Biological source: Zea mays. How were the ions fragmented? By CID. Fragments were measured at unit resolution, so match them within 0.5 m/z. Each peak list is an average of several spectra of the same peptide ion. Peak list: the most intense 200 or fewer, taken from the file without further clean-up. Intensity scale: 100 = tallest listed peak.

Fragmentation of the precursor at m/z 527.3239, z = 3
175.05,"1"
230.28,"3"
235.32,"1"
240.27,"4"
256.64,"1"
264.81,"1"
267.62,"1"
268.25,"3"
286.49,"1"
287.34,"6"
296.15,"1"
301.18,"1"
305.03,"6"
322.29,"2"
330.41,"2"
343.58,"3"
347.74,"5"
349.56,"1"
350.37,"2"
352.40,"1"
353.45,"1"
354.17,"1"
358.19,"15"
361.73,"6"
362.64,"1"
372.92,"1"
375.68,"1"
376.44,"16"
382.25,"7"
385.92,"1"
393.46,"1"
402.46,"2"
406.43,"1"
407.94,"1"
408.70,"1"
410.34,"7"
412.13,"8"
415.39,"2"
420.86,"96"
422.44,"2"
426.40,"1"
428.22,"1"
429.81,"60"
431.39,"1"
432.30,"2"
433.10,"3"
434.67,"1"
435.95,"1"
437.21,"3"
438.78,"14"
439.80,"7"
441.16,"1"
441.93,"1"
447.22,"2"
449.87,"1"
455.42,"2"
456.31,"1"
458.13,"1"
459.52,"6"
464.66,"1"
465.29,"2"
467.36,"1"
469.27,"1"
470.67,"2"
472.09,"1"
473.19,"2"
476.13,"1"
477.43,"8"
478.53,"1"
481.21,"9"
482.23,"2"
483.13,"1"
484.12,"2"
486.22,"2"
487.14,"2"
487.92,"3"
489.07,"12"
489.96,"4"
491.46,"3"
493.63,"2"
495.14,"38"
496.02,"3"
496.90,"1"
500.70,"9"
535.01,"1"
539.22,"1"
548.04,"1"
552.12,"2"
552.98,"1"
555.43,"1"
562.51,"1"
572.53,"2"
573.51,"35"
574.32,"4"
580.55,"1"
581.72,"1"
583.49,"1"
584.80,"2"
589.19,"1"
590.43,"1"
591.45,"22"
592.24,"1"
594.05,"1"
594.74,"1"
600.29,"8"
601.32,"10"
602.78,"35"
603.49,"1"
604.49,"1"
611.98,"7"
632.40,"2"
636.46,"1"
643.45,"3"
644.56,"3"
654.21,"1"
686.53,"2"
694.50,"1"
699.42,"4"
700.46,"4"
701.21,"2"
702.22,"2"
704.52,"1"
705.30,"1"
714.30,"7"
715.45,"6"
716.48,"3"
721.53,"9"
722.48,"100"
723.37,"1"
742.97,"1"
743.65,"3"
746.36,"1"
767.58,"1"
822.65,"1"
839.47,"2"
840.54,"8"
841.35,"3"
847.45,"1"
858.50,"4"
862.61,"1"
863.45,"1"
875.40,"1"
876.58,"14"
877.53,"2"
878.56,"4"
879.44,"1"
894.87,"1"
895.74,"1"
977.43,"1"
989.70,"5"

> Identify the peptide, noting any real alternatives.
(tmt)-QPGPLPGINTK(tmt)
Match confidence: confident, 99%
Could also be: nothing close

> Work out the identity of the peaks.
722.48 b5
420.86 y6-H2O++
429.81 y6++
495.14 b8++
602.78 b10++
591.45 y3
376.44 y1
358.19 b1 or y1-H2O
876.58 b7
438.78 b7++
840.54 y6-H2O
477.43 y2
410.34 b6++
611.98 y10++
989.70 b8
841.35 y6-H2O 13C
877.53 b7 13C
723.37 b5 13C
478.53 y2 13C

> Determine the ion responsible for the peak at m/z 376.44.
m/z 376.44 is y1: the last residue (K), charge 1+.

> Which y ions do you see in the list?
y1, y2, y3, y6 and y10.

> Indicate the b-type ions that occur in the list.
b5, b6, b7, b8 and b10.